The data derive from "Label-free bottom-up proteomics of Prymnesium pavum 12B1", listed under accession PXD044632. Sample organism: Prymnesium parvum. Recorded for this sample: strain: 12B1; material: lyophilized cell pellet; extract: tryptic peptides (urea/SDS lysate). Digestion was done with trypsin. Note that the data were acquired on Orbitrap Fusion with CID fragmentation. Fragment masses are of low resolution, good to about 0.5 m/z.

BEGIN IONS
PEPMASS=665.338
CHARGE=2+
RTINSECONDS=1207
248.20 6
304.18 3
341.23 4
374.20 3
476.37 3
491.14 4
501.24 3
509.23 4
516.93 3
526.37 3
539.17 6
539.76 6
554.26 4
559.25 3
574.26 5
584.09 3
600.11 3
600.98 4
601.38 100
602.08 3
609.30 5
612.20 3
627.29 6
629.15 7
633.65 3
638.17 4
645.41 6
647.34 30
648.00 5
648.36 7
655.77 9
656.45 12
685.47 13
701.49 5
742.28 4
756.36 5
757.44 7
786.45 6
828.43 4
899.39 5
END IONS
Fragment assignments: 685.47 is y6 | 786.45 is y7 +T | 899.39 is y8 +L | 645.41 is b8 | 742.28 is b9 +P | 526.37 is b7-18 | 627.29 is b8-18 | 656.45 is precursor-18^2
Peptide: ASAGGSLTPAQQNK
Match confidence: 0.90
Modified residues: none
Matched intensity: 17%
From protein: Zinc finger LSD1-type domain-containing protein (AB1Y20_006915, A0AB34J1Q5)
Species: Prymnesium parvum